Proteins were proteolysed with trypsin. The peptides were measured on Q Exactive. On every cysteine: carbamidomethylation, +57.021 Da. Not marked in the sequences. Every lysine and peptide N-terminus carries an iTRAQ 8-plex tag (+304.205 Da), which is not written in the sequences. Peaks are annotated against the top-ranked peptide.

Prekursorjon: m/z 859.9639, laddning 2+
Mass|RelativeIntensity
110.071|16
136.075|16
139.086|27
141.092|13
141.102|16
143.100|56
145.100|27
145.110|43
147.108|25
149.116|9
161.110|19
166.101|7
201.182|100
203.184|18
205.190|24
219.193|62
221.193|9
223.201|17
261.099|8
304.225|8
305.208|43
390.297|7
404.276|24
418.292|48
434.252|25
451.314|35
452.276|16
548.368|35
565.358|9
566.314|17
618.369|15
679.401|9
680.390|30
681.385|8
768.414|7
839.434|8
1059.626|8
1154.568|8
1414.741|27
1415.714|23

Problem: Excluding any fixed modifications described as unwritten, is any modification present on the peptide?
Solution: Modifications to report: none.

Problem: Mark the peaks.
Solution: y1 +K 451.31 | y3 +NN 679.40 | y4 +C 839.43 | b1 +L 418.29 | b2 +F 565.36 | b3 +D 680.39 | b7 1154.57 | a1 390.30 | cleaved tag 305.21

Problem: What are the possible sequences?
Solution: LFDSICNNK (confidence 90%)

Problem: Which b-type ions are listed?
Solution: b1, b2, b3 and b7.